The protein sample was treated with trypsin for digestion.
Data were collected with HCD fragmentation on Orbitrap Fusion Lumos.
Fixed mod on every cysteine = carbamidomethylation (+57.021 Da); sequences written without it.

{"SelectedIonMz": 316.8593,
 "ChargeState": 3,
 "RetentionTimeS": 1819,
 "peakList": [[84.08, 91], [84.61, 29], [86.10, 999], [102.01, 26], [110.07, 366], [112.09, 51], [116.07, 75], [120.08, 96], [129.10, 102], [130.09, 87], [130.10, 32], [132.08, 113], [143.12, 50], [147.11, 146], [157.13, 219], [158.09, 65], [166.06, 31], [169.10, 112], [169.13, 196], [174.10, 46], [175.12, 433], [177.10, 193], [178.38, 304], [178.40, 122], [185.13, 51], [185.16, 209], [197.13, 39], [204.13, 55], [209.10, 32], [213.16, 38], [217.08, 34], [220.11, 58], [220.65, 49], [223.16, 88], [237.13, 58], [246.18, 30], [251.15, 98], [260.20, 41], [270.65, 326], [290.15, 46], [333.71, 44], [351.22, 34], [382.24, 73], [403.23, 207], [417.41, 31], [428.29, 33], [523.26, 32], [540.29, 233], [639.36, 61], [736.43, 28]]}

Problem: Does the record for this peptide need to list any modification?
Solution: None.

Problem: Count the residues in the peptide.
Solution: Residues: 8.

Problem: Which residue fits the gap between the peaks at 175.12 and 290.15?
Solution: The peaks are 115.03 apart, matching aspartate (D) with residue mass 115.03.

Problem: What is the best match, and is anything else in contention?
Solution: LVPVHLDR (secure, 99%)

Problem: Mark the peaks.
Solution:
86.10,Imm-L/I
110.07,Imm-H
112.09,Imm-R-NH3
158.09,y1-NH3
169.13,internal VP-CO
175.12,y1
185.16,a2
197.13,internal VP
213.16,b2
223.16,internal HL-CO
237.13,internal VH
251.15,internal HL
270.65,y4++
290.15,y2
403.23,y3
523.26,y4-NH3
540.29,y4
639.36,y5